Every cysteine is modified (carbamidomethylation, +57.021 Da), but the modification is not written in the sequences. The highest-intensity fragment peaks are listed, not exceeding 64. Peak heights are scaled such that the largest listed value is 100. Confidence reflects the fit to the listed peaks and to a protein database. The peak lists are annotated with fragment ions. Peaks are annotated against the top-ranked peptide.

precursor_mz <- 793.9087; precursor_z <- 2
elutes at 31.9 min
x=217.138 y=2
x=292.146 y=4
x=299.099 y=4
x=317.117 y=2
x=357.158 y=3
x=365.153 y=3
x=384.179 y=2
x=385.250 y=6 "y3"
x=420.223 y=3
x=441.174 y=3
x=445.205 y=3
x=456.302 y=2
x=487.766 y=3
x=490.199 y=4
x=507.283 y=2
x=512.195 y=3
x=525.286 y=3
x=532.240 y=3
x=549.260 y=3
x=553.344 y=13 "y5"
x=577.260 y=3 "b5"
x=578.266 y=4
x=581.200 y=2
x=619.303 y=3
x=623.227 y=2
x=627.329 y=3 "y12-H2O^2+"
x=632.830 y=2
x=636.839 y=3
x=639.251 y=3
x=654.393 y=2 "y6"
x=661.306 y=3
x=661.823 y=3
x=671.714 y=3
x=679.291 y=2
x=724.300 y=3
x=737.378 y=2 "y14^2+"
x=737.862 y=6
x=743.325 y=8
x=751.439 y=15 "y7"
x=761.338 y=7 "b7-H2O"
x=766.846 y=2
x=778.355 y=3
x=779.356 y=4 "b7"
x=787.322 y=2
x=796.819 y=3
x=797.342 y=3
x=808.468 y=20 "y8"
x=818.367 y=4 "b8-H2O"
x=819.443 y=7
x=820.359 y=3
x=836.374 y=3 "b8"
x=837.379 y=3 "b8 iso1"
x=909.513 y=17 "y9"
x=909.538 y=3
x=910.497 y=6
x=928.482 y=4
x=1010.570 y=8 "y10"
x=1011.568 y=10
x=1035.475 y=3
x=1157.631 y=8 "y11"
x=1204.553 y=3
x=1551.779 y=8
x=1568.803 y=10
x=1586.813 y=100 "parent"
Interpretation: LSDNFTTGPTPAPLR
Reliability: 99%
Other possibilities: -
Modified residues: none; Calculated mass: 1585.8100 Da; Matched intensity: 56%; Backbone bonds with an ion: 9 of 14; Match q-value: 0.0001; From protein: Apolipoprotein N-acyltransferase (lnt, Q9AC16); Taxon: Caulobacter vibrioides

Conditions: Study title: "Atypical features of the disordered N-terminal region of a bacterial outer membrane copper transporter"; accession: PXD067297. Sample source (organism): Caulobacter vibrioides NA1000. Sample conditions: strain: NA1000; medium: PYE. Digestion protease: trypsin. Measured on timsTOF Pro.